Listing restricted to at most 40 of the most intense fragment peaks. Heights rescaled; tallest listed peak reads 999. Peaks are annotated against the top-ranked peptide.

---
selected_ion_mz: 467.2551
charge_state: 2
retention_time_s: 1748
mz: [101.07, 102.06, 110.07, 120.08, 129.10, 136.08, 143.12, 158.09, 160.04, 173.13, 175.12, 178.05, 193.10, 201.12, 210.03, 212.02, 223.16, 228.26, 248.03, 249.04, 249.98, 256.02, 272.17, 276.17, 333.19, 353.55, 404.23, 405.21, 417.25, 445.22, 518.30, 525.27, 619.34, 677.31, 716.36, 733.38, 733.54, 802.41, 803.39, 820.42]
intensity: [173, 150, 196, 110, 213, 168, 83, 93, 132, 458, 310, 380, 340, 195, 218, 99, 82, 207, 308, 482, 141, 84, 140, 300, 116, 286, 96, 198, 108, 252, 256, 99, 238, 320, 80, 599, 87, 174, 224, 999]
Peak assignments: 175.12 = y1 +R | 276.17 = y2 +T | 405.21 = y3 +E | 518.30 = y4 +L | 619.34 = y5 +T | 733.38 = y6 +N | 820.42 = y7 +S | 201.12 = b2 +IS | 158.09 = y1-NH3 | 716.36 = y6-NH3 | 802.41 = y7-H2O | 803.39 = y7-NH3 | 173.13 = a2 | 102.06 = immonium E
Call: ISNTLETR
Probability correct: 99%
Lower-ranked matches: -
Modified residues: none; Elemental formula: C38H68N12O15; Calculated monoisotopic mass: 932.4927 Da; Precursor mass error: +3.1 ppm; Bond coverage: 7 of 7; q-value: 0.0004; Residues whose order the peaks leave open: none

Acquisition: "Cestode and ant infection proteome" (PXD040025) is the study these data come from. The sample originates from Temnothorax nylanderi. The peptides result from digestion with trypsin. Precursors were fragmented using HCD; instrument: Q Exactive HF.